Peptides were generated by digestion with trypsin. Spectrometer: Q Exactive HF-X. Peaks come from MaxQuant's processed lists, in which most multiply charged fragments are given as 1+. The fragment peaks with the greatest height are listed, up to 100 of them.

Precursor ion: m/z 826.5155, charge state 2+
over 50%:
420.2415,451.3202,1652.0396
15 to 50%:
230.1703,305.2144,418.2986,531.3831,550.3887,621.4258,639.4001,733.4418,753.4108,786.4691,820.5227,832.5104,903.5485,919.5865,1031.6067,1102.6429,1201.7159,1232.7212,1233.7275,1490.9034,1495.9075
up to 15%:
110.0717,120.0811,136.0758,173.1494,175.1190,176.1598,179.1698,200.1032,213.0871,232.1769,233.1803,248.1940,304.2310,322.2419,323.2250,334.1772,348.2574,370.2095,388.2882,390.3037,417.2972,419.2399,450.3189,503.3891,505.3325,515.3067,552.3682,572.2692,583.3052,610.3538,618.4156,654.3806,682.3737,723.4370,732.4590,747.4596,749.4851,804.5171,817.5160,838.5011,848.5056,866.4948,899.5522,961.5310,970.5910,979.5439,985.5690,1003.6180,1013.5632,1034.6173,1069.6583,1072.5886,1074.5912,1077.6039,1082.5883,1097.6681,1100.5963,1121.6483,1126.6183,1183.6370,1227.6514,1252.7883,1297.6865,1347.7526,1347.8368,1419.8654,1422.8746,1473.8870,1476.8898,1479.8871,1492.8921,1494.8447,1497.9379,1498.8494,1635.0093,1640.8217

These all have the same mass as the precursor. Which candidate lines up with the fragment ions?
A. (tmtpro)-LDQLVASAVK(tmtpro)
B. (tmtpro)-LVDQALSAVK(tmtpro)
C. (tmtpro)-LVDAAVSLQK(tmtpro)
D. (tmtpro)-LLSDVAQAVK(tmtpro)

Pick D, (tmtpro)-LLSDVAQAVK(tmtpro). The b and y ions that match come to 7 for A, 7 for B, 3 for C and 17 for D.

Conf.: high
Labelled peaks: cleaved tag 305.2144 | internal VAQA 370.2095 | a1 390.3037 | b1 418.2986 | y1 451.3202 | a2 503.3891 | b2 531.3831 | y2 550.3887 | b3 618.4156 | y3 621.4258 | y4-NH3 732.4590 | b4 733.4418 | y4 749.4851 | a5 804.5171 | prec-H2O²⁺ 817.5160 | y5 820.5227 | b5 832.5104 | b6 903.5485 | y6 919.5865 | a7 1003.6180 | b7 1031.6067 | y7 1034.6173 | b8 1102.6429 | y8 1121.6483 | b9 1201.7159